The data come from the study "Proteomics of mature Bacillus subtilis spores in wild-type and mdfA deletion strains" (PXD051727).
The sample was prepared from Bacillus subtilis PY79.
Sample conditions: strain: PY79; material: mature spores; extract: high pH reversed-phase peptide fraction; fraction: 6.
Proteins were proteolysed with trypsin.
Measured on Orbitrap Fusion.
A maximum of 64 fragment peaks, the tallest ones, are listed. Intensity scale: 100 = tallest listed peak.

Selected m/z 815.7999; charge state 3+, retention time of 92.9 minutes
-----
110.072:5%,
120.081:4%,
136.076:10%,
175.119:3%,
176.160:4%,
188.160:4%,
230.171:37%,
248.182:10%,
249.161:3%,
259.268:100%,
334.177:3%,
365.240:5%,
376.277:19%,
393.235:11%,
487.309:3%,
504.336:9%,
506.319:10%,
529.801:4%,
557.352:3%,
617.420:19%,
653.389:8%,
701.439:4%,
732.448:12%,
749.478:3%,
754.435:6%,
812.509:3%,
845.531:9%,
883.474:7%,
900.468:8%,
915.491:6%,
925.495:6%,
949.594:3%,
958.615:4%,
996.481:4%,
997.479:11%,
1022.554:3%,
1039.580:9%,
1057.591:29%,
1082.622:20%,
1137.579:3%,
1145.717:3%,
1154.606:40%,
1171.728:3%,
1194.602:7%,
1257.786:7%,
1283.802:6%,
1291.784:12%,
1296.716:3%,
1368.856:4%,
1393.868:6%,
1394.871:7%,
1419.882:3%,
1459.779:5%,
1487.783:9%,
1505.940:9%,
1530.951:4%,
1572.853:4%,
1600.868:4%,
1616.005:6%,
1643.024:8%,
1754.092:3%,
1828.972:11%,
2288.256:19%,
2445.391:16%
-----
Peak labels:
376.28,y1
504.34,y2
617.42,y3
732.45,y4
845.53,y5
958.62,y6
1291.78,y9
393.24,b1
506.32,b2
653.39,b3
754.44,b4
883.47,b5
1039.58,b6
1154.61,b7
1487.78,b10
1600.87,b11
1828.97,b13
487.31,y2-NH3
1022.55,b6-NH3
1137.58,b7-NH3
1194.60,b8-NH3
365.24,a1
1459.78,a10
2445.39,precursor
334.18,int. GIY
120.08,immonium F
136.08,immonium Y
230.17,cleaved tag
Proposed peptide: [TMT6plex]-YIFTERN[Deamidated]GIYIIDLQK[TMT6plex] [99%]
PTMs: a TMT 6/10/11-plex tag on the N-terminus, deamidation on N7 and a TMT 6/10/11-plex tag on K16
Elemental formula: C109[13C]8H183N23[15N]2O31
Precursor mass error: +2.4 ppm
Matched intensity: 47%
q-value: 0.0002
Protein: Small ribosomal subunit protein uS2 (rpsB, P21464)